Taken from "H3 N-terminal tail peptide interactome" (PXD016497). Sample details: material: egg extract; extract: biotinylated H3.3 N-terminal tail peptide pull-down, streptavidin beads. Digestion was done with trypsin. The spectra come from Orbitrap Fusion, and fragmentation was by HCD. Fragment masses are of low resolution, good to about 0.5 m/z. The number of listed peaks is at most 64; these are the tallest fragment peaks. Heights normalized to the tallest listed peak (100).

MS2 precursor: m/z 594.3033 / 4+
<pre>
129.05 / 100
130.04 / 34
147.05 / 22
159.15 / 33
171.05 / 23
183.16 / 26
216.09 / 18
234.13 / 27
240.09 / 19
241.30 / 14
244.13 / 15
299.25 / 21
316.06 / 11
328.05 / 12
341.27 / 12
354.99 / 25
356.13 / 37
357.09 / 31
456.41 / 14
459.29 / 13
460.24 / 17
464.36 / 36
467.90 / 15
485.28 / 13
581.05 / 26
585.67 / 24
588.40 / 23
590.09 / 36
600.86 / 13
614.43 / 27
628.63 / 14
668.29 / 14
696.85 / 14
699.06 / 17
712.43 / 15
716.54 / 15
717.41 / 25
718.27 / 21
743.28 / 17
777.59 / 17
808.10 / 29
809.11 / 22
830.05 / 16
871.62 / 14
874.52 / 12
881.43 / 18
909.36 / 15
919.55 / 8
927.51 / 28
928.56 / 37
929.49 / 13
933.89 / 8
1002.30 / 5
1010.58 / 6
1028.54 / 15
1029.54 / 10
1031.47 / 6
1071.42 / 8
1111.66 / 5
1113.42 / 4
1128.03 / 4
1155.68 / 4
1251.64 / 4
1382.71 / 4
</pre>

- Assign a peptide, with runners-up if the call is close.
  QSTWEKPDDMKTPIEQLLSK
Posterior probability: 0.99
Runners-up: nothing close

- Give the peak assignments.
  129.05 [y1-H2O], 464.36 [y8²⁺], 590.09 [parent-H2O⁴⁺], 159.15 [imm. W], 808.10 [y14²⁺], 927.51 [y8], 234.13 [y2], 717.41 [y6], 588.40 [y5], 147.05 [y1], 216.09 [b2], 743.28 [b6-NH3], 460.24 [y4], 1028.54 [y9], 485.28 [b4-H2O], 600.86 [b10-H2O²⁺], 1010.58 [y9-H2O]